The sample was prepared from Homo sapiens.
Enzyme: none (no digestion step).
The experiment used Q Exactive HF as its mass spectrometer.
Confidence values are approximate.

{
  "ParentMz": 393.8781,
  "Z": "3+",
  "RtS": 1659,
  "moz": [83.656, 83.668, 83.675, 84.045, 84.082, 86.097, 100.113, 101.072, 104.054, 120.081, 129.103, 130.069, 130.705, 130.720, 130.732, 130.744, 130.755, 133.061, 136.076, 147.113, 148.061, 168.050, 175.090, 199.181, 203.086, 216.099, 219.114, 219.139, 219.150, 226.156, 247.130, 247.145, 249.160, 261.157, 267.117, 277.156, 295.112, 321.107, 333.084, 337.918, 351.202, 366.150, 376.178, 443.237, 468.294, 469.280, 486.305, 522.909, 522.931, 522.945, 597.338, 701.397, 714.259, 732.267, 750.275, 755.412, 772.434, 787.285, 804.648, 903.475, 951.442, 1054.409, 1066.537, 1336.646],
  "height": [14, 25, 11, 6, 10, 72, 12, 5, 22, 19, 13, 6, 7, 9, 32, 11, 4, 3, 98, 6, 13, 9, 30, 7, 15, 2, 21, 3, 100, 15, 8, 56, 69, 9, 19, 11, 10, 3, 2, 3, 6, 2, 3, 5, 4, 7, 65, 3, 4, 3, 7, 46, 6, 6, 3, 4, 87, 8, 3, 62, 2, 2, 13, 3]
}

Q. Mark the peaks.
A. 84.045 [immonium Q-17] | 84.082 [immonium K-17] | 86.097 [immonium L/I] | 101.072 [immonium Q] | 104.054 [immonium M] | 129.103 [y1-18] | 136.076 [immonium Y] | 147.113 [y1] | 175.090 [int(MA-28)] | 203.086 [int(MA)] | 216.099 [int(SQ)] | 226.156 [int(PK)] | 249.160 [a2] | 261.157 [y2] | 267.117 [int(YM-28)] | 277.156 [b2] | 295.112 [int(YM)] | 351.202 [y6(2+)] | 366.150 [int(YMA)] | 443.237 [y8-18(2+)] | 468.294 [y4-18] | 469.280 [y4-17] | 486.305 [y4] | 597.338 [y5-17] | 701.397 [y6] | 755.412 [y7-17] | 772.434 [y7] | 903.475 [y8] | 1066.537 [y9]

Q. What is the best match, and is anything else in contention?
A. LYMASQPKNK
ID confidence: 0.99

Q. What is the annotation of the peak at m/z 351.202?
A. It is y6(2+) at m/z 351.202: the last 6 residues (SQPKNK), charge 2+.

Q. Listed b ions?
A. b2.

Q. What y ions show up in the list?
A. y1, y2, y4, y6, y7, y8 and y9.

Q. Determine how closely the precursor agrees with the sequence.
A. Calc. m/z 393.8779, error +0.6 ppm.